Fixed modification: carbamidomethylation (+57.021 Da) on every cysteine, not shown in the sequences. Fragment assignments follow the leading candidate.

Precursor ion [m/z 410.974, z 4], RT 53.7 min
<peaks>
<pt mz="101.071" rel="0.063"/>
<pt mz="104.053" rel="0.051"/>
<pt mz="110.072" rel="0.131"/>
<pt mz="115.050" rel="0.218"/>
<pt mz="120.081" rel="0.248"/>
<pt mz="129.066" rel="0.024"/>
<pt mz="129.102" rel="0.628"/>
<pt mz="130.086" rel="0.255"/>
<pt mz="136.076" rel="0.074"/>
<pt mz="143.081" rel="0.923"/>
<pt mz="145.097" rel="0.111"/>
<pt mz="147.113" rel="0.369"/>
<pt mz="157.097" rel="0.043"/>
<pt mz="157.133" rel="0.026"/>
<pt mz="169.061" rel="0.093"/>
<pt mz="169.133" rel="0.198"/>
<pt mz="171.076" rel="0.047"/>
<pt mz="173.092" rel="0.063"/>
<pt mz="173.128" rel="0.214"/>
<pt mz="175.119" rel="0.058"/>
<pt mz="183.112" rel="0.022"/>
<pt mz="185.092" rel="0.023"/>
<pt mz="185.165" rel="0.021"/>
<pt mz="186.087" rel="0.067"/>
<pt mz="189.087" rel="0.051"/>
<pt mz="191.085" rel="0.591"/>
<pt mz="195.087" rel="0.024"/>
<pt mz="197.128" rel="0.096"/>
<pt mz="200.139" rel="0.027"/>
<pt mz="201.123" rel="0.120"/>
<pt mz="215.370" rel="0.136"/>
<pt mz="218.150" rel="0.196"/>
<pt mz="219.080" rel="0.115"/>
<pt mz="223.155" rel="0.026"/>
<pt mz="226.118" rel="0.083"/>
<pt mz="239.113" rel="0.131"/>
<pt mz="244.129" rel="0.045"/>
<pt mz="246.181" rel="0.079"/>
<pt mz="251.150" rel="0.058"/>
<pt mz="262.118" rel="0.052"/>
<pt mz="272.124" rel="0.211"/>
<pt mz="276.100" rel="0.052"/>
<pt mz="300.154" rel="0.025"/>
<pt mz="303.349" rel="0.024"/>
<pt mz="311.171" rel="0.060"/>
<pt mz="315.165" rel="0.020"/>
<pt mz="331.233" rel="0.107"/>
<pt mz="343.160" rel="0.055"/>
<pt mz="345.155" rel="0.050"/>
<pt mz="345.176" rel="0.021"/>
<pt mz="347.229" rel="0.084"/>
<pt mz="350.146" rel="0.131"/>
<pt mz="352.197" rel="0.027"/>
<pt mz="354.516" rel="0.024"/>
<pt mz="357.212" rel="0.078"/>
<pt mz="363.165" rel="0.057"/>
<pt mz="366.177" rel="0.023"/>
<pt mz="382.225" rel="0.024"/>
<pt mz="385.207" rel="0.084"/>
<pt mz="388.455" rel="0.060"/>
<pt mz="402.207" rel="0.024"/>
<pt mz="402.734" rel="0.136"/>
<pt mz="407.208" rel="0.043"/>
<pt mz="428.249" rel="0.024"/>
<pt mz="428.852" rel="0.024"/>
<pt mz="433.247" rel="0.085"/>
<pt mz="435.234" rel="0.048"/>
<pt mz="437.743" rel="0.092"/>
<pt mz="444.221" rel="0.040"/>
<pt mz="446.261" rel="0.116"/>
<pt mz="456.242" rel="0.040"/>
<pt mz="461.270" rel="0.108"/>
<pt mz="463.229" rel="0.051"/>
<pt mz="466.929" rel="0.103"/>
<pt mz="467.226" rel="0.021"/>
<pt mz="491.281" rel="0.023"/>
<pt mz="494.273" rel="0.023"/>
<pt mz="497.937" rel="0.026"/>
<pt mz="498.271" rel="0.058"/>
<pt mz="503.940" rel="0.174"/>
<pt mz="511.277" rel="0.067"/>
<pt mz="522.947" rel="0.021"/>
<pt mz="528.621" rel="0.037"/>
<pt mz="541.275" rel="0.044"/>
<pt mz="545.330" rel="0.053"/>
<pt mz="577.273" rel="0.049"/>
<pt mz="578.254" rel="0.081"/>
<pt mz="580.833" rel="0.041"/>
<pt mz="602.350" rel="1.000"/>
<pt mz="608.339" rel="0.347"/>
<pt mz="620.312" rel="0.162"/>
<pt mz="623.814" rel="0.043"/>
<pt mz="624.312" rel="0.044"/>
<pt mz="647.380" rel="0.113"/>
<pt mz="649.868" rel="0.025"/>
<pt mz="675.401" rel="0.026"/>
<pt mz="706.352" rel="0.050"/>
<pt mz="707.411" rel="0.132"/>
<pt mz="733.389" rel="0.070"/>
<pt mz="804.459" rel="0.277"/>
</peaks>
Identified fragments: 129.102 (y1-18), 147.113 (y1), 608.339 (y5), 804.459 (y7), 130.086 (y1-17), 120.081 (immonium F), 115.050 (b2), 402.734 (y7^2), 707.411 (y6), 110.072 (immonium H), 461.270 (y4), 466.929 (y12^3), 433.247 (y11^3), 347.229 (y3), 246.181 (y2), 357.212 (int LDK), 101.071 (immonium Q), 363.165 (int FNT), 345.155 (int FNT-18), 577.273 (b6-17), 580.833 (y10^2), 528.621 (y14^3), 352.197 (int THL), 494.273 (int HLDK), 366.177 (int HLD), 467.226 (int THLD), 315.165 (int NTV)
First choice: GGQTHLDKPVFNTVK (99%)
Modifications: none | Calculated mass: 1639.8682 Da | Share of listed intensity explained: 34% | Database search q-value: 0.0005 | Neutral mass: 1639.867 Da | Order not fixed by the main ion series: L6-K8

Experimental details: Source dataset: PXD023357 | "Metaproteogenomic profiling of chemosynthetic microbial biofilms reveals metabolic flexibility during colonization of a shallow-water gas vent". Recorded for this sample: organism: microbial mat metagenome (Epsilon- and Gammaproteobacteria); material: filamentous microbial biofilm; setting: shallow-water marine gas vent, about 3 m depth; extract: total protein, Laemmli buffer and urea, in-gel trypsin digest; method: label-free nanoLC-MS/MS, C18, Q Exactive HF, data-dependent acquisition. Cleaved with trypsin.